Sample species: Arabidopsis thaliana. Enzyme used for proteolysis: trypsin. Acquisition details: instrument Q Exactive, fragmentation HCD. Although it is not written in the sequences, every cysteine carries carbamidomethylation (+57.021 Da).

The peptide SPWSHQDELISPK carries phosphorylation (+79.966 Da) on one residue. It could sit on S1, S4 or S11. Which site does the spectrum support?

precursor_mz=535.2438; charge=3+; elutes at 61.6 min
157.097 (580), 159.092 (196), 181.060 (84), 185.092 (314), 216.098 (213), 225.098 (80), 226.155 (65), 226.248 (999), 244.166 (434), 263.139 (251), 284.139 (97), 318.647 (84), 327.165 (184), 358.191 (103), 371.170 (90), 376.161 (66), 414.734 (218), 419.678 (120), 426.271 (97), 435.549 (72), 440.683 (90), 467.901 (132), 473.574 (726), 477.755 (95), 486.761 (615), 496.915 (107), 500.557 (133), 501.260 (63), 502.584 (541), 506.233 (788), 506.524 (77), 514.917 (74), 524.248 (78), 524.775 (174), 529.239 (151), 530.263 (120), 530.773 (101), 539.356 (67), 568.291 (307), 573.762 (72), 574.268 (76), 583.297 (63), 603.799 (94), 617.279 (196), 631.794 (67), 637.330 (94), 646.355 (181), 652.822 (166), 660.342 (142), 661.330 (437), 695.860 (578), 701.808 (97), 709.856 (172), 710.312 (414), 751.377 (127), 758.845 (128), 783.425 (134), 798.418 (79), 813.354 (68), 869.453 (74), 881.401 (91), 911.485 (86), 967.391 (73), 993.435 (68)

A fit to b7++ at 419.678, y5+ at 637.330 and y7+ at 881.401 is obtained with S11 and not with S4. Fits S11, not S1: b2+ at 185.092, y10++ at 617.279 and y11++ at 710.312. Localized to S11: SPWSHQDELIS(ph)PK.

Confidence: 99%
Identified fragments: 157.097 is a2+; 159.092 is W immonium; 185.092 is b2+; 225.098 is int. SH; 226.155 is y2-H2O+; 244.166 is y2+; 284.139 is int. PW; 371.170 is b3+; 419.678 is b7++; 426.271 is y4-H3PO4+; 502.584 is parent-H3PO4+++; 506.233 is y4-H2O+; 524.248 is y4+; 524.775 is y9-H3PO4++; 529.239 is parent-H2O+++; 539.356 is y5-H3PO4+; 568.291 is y10-H3PO4++; 573.762 is y9++; 574.268 is y9++ 13C; 617.279 is y10++; 631.794 is b11-H3PO4++; 637.330 is y5+; 661.330 is y11-H3PO4++; 701.808 is y11-NH3++; 709.856 is y12-H3PO4++; 710.312 is y11++; 758.845 is y12++; 783.425 is y7-H3PO4+; 881.401 is y7+; 911.485 is y8-H3PO4+; 967.391 is b8+